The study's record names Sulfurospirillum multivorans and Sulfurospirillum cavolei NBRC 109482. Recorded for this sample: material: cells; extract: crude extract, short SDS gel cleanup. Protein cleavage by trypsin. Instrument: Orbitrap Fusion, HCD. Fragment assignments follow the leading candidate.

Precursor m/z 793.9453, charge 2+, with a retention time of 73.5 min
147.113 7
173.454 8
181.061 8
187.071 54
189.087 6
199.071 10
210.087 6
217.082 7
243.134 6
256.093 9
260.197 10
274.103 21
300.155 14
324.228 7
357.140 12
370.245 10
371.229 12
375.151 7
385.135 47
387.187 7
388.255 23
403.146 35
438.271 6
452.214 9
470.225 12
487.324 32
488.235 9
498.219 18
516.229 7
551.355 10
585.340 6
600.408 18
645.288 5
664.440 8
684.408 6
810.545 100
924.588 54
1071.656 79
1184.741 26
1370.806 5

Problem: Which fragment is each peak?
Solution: 147.11 y1, 187.07 internal GE, 189.09 a2, 199.07 b2-H2O, 217.08 b2, 243.13 internal EI, 256.09 b3-H2O, 260.20 y2, 274.10 b3, 300.16 internal GEI, 324.23 internal PLL, 370.25 y3-H2O, 371.23 y3-NH3, 375.15 a4, 385.14 b4-H2O, 387.19 internal SGEI, 388.26 y3, 403.15 b4, 438.27 internal NPLL, 487.32 y4, 488.24 a5, 498.22 b5-H2O, 516.23 b5, 551.36 internal PLLVQ, 600.41 y5, 645.29 b6-H2O, 664.44 internal PLLVQL, 810.55 y7, 924.59 y8, 1071.66 y9, 1184.74 y10, 1370.81 y12

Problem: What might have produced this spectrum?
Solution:
- ESGEIFNPLLVQLK - 0.99

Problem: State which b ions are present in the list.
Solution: b2, b3, b4 and b5.